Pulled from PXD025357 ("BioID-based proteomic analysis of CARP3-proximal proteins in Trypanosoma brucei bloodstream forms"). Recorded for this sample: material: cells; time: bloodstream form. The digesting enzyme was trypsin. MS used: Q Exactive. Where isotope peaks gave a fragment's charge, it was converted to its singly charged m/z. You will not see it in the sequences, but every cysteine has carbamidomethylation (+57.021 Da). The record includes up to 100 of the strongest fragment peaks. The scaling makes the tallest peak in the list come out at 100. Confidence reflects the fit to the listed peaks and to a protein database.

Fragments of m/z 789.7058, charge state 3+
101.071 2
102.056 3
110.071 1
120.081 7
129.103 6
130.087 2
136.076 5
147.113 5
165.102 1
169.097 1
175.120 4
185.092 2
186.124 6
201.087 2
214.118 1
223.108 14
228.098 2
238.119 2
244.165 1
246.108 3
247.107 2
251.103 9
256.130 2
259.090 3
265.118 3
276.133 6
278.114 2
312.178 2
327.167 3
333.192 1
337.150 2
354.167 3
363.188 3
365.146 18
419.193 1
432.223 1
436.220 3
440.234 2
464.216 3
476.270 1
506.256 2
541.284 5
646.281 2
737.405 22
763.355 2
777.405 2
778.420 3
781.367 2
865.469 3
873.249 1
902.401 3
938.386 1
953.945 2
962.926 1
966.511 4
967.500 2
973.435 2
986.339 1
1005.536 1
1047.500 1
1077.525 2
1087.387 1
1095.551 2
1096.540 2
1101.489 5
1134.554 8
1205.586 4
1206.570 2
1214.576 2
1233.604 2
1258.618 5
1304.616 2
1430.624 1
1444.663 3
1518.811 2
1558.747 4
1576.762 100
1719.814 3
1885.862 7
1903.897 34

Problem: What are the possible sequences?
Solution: SYNVPSAGFGEYETQPVTQHR
How sure: 0.99

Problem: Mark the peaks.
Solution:
ion	m/z
immonium Q	101.071
immonium E	102.056
immonium H	110.071
immonium F	120.081
immonium Y	136.076
y1	175.120
a2	223.108
int PSA-H2O	238.119
b2	251.103
int PSA	256.130
int AGF	276.133
y2	312.178
int TQP	327.167
a3	337.150
b3	365.146
a4	436.220
y3	440.234
b4	464.216
y4	541.284
y6	737.405
y7	865.469
y8	966.511
y9	1095.551
y10	1258.618
y15	1719.814
y17	1903.897

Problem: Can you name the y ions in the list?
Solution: y1, y2, y3, y4, y6, y7, y8, y9, y10, y15 and y17.

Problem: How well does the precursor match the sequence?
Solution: Against the calculated m/z of 789.7049, the error is +1.2 ppm.